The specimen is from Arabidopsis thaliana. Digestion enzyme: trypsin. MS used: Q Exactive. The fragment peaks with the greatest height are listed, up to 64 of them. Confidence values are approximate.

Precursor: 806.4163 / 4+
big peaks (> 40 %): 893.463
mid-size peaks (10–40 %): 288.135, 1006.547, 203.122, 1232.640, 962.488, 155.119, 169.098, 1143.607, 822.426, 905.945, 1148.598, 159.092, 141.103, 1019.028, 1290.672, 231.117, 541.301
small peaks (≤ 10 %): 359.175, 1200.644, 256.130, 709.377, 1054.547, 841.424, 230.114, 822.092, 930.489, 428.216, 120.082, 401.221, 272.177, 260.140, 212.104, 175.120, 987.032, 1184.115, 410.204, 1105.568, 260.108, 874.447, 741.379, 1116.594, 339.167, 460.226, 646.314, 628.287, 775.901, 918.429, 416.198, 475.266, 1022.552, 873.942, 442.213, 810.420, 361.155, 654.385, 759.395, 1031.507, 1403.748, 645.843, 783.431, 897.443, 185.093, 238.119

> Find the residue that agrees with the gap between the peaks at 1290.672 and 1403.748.
The distance between the peaks is 113.076, which fits the residue mass of leucine or isoleucine (L/I), 113.084.

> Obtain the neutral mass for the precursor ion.
Neutral mass: 3221.636 Da; formula: (m/z − 1.00728) × 4.

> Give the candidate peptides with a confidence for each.
#1 VMQTWLPASTALLEMM(+15.99)IFHLPSPHTAQR, 90%
#2 VMQTWLPASTALLEM(+15.99)MIFHLPSPHTAQR, 10%
The peaks do not settle the modification site.

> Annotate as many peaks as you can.
893.463 y8 | 288.135 internal TW | 1006.547 y9 | 203.122 a2 | 1232.640 y22++ | 962.488 y16++ | 169.098 internal PA | 1143.607 y10 | 822.426 y22+++ M+1 | 905.945 y15++ | 1148.598 y20++ | 159.092 immonium W | 141.103 internal PA-CO | 1019.028 y17++ | 1290.672 y11 | 231.117 b2 | 541.301 internal PASTAL | 359.175 b3 | 256.130 internal PAS | 709.377 y6 | 1054.547 y18++ | 841.424 y14++ | 230.114 internal QT | 822.092 y22+++ | 930.489 y16-CH4SO++ | 428.216 internal PASTA | 120.082 immonium F | 401.221 internal TWL | 260.140 internal TW-CO | 212.104 internal QT-H2O | 175.120 y1 | 987.032 y17-CH4SO++ | 1184.115 y21++ | 260.108 internal MQ | 874.447 y15-CH4SO++ M+1 | 741.379 b6-H2O | 1116.594 y20-CH4SO++ | 460.226 b4 | 628.287 b5-H2O | 775.901 y13++ | 416.198 internal QTW | 475.266 y4 | 1022.552 y18-CH4SO++ | 873.942 y15-CH4SO++ | 442.213 b4-H2O | 361.155 internal MQT | 759.395 b6 | 1403.748 y12 | 645.843 y11++ | 897.443 y15-NH3++ | 185.093 internal PS | 238.119 internal PAS-H2O

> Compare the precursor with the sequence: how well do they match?
With a calculated m/z of 806.4120, the error comes to +5.4 ppm.

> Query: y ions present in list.
y1, y4, y6, y8, y9, y10, y11, y12, y13, y14, y15, y16, y17, y18, y20, y21 and y22.

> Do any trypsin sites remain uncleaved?
There are none.

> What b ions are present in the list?
b2, b3, b4 and b6.